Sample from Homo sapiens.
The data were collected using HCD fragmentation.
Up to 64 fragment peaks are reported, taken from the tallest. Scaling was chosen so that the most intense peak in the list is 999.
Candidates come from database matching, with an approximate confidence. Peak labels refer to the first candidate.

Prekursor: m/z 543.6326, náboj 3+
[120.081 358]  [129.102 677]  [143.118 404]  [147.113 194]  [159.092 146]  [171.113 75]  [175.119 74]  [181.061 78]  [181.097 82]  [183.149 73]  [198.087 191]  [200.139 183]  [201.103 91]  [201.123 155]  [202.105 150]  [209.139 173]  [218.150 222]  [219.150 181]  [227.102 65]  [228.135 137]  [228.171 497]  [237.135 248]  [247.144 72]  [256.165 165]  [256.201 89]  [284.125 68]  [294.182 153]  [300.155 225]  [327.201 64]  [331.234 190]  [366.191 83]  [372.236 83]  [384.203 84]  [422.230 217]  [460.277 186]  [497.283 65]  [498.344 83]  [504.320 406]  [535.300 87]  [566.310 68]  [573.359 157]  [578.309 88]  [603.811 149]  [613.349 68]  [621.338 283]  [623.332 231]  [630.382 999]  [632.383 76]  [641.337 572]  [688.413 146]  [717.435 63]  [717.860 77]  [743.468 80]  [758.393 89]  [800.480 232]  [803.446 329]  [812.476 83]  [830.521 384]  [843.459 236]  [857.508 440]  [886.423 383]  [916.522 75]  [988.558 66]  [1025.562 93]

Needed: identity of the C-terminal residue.
K, that is, lysine.

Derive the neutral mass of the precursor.
Mass (neutral) 1627.876 Da, computed as (m/z − 1.00728) × 3.

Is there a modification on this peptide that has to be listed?
No modifications to list.

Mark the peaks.
147.113 y1, 218.150 y2, 331.234 y3, 460.277 y4, 573.359 y5, 630.382 y6, 743.468 y7, 372.236 y7 2+, 800.480 y8, 857.508 y9, 988.558 y10, 237.135 b2, 384.203 b3, 497.283 b4, 641.337 b6, 886.423 b9, 129.102 y1-H2O, 200.139 y2-H2O, 201.123 y2-NH3, 613.349 y6-NH3, 366.191 b3-H2O, 566.310 b5-H2O, 623.332 b6-H2O, 209.139 a2, 143.118 internal GL-CO, 171.113 internal GL, 219.150 internal VF-CO, 228.135 internal GGL, 247.144 internal VF, 300.155 internal GLE, 120.081 imm. F

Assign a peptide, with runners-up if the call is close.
{"HVFLSGMGGLGLEIAK": "99%"}